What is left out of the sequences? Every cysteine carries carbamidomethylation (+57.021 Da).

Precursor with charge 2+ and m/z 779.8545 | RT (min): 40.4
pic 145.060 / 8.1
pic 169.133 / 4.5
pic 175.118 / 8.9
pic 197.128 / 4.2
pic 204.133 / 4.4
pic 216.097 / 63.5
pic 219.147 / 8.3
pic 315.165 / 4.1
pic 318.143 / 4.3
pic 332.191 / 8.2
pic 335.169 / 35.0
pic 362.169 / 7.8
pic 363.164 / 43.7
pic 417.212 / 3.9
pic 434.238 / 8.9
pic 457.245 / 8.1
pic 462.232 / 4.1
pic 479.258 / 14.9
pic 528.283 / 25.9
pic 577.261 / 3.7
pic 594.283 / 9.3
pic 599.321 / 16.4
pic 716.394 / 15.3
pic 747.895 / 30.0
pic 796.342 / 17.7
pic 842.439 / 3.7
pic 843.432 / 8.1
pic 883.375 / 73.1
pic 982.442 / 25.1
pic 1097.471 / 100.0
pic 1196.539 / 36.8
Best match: SGAFVDVSSDDFQGK
How sure: 99%
Competing matches: none found
PTMs: none; Chemical formula: C67H99N17O26; Calculated monoisotopic mass: 1557.6947 Da; Share of listed intensity explained: 77%; Bond coverage: 11 of 14; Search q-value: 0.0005
Peak identities:
ion	m/z
y10	1097.471
y8	883.375
b3	216.097
b4	363.164
y11	1196.539
a4	335.169
y9	982.442
y7	796.342
y4	479.258
y5	594.283
a5	434.238
y3	332.191
b2	145.060
int. FVD	362.169
y2	204.133
b5	462.232
y3-NH3	315.165
b6	577.261

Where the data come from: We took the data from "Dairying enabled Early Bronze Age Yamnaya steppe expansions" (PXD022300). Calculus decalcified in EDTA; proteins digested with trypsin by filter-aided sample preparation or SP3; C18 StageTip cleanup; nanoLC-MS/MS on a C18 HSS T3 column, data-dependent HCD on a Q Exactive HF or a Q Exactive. For digestion, trypsin was used. Measured on Q Exactive HF.